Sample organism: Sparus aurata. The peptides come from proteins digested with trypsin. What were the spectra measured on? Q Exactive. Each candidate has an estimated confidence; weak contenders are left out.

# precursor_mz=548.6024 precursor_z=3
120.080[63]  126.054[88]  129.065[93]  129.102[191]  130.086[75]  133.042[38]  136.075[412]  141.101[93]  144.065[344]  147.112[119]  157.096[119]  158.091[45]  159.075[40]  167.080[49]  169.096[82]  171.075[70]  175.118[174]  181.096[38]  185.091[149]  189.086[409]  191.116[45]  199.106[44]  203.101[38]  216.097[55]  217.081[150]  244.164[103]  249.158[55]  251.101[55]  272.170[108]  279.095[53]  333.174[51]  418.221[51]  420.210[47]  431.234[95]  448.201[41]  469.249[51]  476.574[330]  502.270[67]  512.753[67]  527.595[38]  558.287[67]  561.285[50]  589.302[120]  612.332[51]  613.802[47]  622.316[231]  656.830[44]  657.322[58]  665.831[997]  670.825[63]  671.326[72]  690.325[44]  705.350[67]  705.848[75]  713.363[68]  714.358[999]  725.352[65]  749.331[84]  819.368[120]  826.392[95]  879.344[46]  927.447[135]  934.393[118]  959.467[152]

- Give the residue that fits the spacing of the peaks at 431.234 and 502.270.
  Observed difference: 71.036. Matching residue: alanine (A). Residue mass: 71.037.

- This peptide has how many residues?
  The peptide is 15 residues long.

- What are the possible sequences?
  DTPSQRPLC(cam)SAANAR - very strong, 99%

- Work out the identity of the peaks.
  y1 at 175.118, y4 at 431.234, y5 at 502.270, y6 at 589.302, y7 at 749.331, y9 at 959.467, y10²⁺ at 558.287, y11²⁺ at 622.316, y12²⁺ at 665.831, y13²⁺ at 714.358, y13³⁺ at 476.574, b2 at 217.081, y1-NH3 at 158.091, y11-NH3²⁺ at 613.802, y12-H2O²⁺ at 656.830, y12-NH3²⁺ at 657.322, y13-H2O²⁺ at 705.350, y13-NH3²⁺ at 705.848, a2 at 189.086, int. PS-CO at 157.096, int. SA at 159.075, int. PS-H2O at 167.080, int. TP-H2O at 181.096, int. PS at 185.091, int. TP at 199.106, int. SQ at 216.097, int. PSQR at 469.249, imm. C(cam) at 133.042